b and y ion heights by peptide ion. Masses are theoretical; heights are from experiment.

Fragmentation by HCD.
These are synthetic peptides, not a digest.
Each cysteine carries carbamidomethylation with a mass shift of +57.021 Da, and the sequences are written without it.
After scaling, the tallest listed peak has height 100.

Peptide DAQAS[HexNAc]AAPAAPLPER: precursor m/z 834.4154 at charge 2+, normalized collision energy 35
[850.4781,100] y_8
[921.5153,31] y_9
[611.3511,25] y_5
[315.1299,23] b_3
[992.5524,19] y_10
[401.2143,16] y_3
[386.1670,15] b_4
[175.1190,12] y_1
[187.0713,11] b_2
[682.3882,8] y_6
[753.4254,4] y_7
[425.7427,2] y_8^2
[1282.6638,2] y_11
[514.2984,1] y_4

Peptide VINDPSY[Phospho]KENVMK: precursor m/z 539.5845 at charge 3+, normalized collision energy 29
[588.2620,100] y_9^2
[702.7969,57] y_11^2
[759.3389,19] y_12^2
[213.1598,16] b_2
[645.7755,12] y_10^2
[147.1128,10] y_1
[1175.5166,10] y_9
[278.1533,9] y_2
[620.3073,4] y_5
[1078.4639,4] y_8
[442.2296,2] b_4
[748.4022,2] y_6
[991.4318,2] y_7
[377.2217,1] y_3

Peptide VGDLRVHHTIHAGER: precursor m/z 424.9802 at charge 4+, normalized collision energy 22
[533.2817,100] y_14^3
[475.9323,17] y_12^3
[514.2745,17] y_13^3
[432.2201,7] y_4
[422.5669,5] b_11^3
[508.2752,5] b_9^2
[157.0972,3] b_2
[285.1432,3] y_5^2
[307.4948,3] y_8^3
[361.1830,3] y_3
[460.7385,3] y_8^2
[569.2791,3] y_5
[564.8173,2] b_10^2
[633.3467,2] b_11^2